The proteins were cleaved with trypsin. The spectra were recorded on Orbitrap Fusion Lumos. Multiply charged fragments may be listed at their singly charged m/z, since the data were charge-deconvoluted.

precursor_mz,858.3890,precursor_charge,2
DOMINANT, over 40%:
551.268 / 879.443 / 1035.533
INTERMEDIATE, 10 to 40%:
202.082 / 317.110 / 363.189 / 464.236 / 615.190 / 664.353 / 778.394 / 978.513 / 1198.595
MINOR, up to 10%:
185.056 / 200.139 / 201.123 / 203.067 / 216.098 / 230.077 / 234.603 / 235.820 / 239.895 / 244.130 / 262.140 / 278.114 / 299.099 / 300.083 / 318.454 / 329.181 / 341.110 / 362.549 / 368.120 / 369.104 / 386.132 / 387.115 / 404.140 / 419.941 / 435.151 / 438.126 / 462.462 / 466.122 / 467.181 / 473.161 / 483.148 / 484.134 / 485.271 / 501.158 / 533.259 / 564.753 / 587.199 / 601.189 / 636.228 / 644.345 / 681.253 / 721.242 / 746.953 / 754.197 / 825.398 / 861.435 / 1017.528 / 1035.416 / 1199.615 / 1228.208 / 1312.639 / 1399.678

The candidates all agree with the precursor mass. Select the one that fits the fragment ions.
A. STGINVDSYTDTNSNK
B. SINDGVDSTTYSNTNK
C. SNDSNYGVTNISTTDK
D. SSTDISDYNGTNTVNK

Choice C, SNDSNYGVTNISTTDK.

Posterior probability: 99%
Peak identities:
y2 262.140
y3 363.189
y4 464.236
y5 551.268
y6 664.353
y7 778.394
y8 879.443
y9 978.513
y10 1035.533
y11 1198.595
y12 1312.639
y13 1399.678
b2 202.082
b3 317.110
b4 404.140
b6 681.253
y2-18 244.130
y5-18 533.259
y8-18 861.435
y10-18 1017.528
b2-17 185.056
b3-18 299.099
b3-17 300.083
b4-18 386.132
b4-17 387.115
b5-17 501.158
b7-17 721.242
int. VT 201.123
int. DS 203.067
int. TN 216.098
int. ND 230.077
int. NY 278.114
int. TNI 329.181